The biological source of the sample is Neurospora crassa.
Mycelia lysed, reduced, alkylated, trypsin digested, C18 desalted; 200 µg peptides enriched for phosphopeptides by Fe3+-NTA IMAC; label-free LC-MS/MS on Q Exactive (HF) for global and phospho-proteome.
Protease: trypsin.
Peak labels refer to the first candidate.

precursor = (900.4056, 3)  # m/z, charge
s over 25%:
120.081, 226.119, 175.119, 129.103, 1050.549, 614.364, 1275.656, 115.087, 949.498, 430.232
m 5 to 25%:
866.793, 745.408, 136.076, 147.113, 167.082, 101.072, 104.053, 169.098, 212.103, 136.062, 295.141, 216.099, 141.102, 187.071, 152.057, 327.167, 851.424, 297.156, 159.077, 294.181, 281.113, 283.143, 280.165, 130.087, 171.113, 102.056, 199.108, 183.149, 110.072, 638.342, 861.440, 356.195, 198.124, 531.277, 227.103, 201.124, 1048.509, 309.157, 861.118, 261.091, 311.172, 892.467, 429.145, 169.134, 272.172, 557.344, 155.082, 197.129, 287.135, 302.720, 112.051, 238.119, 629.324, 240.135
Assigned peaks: 101.072 [imm Q], 102.056 [a1], 104.053 [imm M], 120.081 [imm F], 159.077 [a2], 175.119 [y1], 187.071 [b2], 287.135 [internal QTG], 309.157 [internal PQT-H2O], 327.167 [internal PQT], 429.145 [b4-H2O], 557.344 [y5], 614.364 [y6], 629.324 [y12-H2O++], 638.342 [y12++], 745.408 [y7], 892.467 [y8], 949.498 [y9], 1050.549 [y10], 1275.656 [y12]
Hits:
1) EGMEMQNVS(ph)PQLPQTGFMGPTALR	90%
Formula: C111H180N31O39PS3
Precursor error: -0.2 ppm
Explained intensity: 40%
Cleavages seen: 9 of 23
Protein: Palmitoyltransferase erf2 (ptr-2, Q7SFL7)
Organism: Neurospora crassa
Precursor neutral mass: 2698.195 Da
Stretches of unproven order: E1-G2, M3-L12, P13-Q14, P20-L23